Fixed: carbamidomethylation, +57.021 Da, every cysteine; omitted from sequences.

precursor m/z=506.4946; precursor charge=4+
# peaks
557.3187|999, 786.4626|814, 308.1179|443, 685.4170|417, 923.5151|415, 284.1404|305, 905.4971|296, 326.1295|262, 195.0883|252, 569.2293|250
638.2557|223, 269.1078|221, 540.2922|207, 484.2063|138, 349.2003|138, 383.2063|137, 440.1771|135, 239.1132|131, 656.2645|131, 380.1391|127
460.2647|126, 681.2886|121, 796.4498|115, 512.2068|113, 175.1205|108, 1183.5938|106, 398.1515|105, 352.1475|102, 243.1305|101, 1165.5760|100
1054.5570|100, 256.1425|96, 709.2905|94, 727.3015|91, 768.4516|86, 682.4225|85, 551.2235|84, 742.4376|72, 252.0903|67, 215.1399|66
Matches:
1) HGMWGSALEMHTKPWVR (confidence 0.99)
PTMs: none; Molecular formula: C91H135N27O22S2; Intensity explained: 90%; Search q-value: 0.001; Observed mass: 2021.949 Da
Labelled peaks:
175.1205,y(1)
195.0883,b(2)
215.1399,internal LE-CO
239.1132,internal HT
243.1305,internal LE
256.1425,internal PW-CO
269.1078,internal MH
284.1404,internal PW
308.1179,b(3)-H2O
326.1295,b(3)
380.1391,internal EMH-H2O
383.2063,internal PWV
398.1515,internal EMH
460.2647,y(3)
484.2063,a(4)
512.2068,b(4)
540.2922,y(4)-NH3
551.2235,b(5)-H2O
557.3187,y(4)
569.2293,b(5)
638.2557,b(6)-H2O
656.2645,b(6)
685.4170,y(5)
709.2905,b(7)-H2O
727.3015,b(7)
768.4516,y(6)-H2O
786.4626,y(6)
905.4971,y(7)-H2O
923.5151,y(7)
1054.5570,y(8)
1165.5760,y(9)-H2O
1183.5938,y(9)

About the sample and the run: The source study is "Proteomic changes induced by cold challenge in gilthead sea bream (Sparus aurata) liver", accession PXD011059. Derived from Sparus aurata. Experimental condition: material: liver (pool of three fish); time: t1 (end of 4-week cooling to 11 °C); medium: experimental feed formulation; setting: recirculating aquaculture system tanks; extract: urea/thiourea/CHAPS protein extract, filter-aided tryptic digest. The protease used was trypsin. Instrument = Q-Tof Ultima.